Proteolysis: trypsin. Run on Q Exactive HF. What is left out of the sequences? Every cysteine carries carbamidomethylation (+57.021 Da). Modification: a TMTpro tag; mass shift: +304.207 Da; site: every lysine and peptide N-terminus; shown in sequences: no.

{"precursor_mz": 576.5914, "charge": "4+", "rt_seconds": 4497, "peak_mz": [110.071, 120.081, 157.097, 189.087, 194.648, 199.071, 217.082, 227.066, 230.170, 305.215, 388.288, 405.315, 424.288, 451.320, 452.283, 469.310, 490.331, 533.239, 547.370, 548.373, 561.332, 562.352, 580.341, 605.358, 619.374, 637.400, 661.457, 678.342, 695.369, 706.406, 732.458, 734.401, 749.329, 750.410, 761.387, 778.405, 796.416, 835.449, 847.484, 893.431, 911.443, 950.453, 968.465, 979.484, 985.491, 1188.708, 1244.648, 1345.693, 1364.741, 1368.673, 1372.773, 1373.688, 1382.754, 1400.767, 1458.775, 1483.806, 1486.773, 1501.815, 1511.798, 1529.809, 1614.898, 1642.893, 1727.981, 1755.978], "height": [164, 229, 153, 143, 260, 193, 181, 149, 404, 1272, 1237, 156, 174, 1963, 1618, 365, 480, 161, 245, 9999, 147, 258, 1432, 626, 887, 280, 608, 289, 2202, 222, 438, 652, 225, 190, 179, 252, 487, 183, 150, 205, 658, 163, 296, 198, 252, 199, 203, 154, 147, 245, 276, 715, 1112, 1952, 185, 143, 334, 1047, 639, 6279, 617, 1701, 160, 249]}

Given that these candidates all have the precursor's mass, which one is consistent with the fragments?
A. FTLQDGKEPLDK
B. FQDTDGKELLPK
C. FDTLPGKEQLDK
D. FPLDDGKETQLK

Option: B; peptide: FQDTDGKELLPK. b and y ions matched to peaks: 2 for A, 13 for B, 2 for C and 2 for D.

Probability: 99%
Assigned peaks: {"y2": 548.373, "b8": 1529.809, "b3": 695.369, "y1": 451.320, "b7": 1400.767, "b9": 1642.893, "b1": 452.283, "b2": 580.341, "whole tag": 305.215, "b7-H2O": 1382.754, "a8": 1501.815, "internal GKE": 619.374, "b5": 911.443, "internal DGKE": 734.401, "b8-H2O": 1511.798, "internal DGK": 605.358, "a9": 1614.898, "y3": 661.457, "b4": 796.416, "internal GK": 490.331, "internal GKEL": 732.458, "b6": 968.465, "b3-NH3": 678.342, "a7": 1372.773, "internal KE": 562.352, "b4-H2O": 778.405, "b10": 1755.978, "imm F": 120.081, "internal TDGK": 706.406, "b5-H2O": 893.431, "internal DT-H2O": 199.071, "internal DT": 217.082, "a1": 424.288, "b6-H2O": 950.453, "a10": 1727.981, "internal DT-CO": 189.087}